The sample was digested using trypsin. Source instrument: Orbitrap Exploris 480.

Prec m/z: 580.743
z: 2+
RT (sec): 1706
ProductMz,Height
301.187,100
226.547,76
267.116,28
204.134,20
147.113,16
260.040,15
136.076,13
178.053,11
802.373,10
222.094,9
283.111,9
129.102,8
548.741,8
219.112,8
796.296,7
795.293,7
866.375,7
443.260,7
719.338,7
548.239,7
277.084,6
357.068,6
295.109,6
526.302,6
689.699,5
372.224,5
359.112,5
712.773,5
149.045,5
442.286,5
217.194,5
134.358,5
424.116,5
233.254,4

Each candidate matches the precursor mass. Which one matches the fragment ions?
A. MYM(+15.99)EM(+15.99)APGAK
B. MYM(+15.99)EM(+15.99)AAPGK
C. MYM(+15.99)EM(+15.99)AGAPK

Choice B (MYM(+15.99)EM(+15.99)AAPGK).

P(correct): 0.99
Peaks accounted for: 147.113 y1, 204.134 y2, 301.187 y3, 372.224 y4, 443.260 y5, 719.338 y7, 866.375 y8, 295.109 b2, 129.102 y1-H2O, 526.302 y6-CH4SO, 802.373 y8-CH4SO, 796.296 b7-CH4SO, 267.116 a2, 548.741 prec-CH4SO²⁺, 277.084 internal M(+15.99)E, 136.076 imm. Y